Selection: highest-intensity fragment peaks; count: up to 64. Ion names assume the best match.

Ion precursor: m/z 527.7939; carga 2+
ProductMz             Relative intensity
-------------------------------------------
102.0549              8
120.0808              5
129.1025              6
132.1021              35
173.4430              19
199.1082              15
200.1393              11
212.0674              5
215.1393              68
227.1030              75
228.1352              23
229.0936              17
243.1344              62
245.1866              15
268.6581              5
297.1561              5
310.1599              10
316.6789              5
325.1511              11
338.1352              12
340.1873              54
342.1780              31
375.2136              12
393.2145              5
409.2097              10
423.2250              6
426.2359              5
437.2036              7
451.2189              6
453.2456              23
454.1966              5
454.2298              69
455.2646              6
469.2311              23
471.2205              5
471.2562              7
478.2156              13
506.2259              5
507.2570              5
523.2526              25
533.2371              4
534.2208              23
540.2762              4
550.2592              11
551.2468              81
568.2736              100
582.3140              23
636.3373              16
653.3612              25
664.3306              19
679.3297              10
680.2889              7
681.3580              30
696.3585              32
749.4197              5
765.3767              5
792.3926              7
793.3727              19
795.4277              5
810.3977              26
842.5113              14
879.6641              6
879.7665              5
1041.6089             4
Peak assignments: 132.1021 y(1) +I, 245.1866 y(2) +L, 243.1344 b(2) +IE, 340.1873 b(3) +P, 469.2311 b(4) +E, 582.3140 b(5) +L, 696.3585 b(6) +N, 810.3977 b(7) +N, 455.2646 y(4)-H2O, 795.4277 y(7)-NH3, 451.2189 b(4)-H2O, 679.3297 b(6)-NH3, 792.3926 b(7)-H2O, 793.3727 b(7)-NH3, 215.1393 a(2), 342.1780 int. LNN, 454.2298 int. PELN, 471.2205 int. ELNN, 568.2736 int. PELNN, 681.3580 int. PELNNL, 102.0549 imm(E)
Proposed peptide: IEPELNNLI
Confidence: 99%
PTMs: none
Chemical formula: C47H79N11O16
Calculated mass: 1053.5706 Da
Precursor mass error: +2.5 ppm
Bonds covered: 7 of 8
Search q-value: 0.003
Protein: Exocyst complex component 1 (EXOC1, Q9NV70)
Residues: 590-598
Taxon: Homo sapiens
Residues the ladder does not order: I1-E2

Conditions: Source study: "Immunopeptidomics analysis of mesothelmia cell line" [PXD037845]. Source organism: Homo sapiens. Cryomilled cells lysed in IGEPAL buffer; HLA-I complexes captured with W6/32 antibody, eluted with 10% acetic acid, RP-HPLC fractionated into 48 fractions concatenated to 10; nanoLC C18 Orbitrap Fusion DDA, HCD, no enzyme. No enzymatic digestion preceded the measurement of these peptides. What were the spectra measured on? Orbitrap Fusion.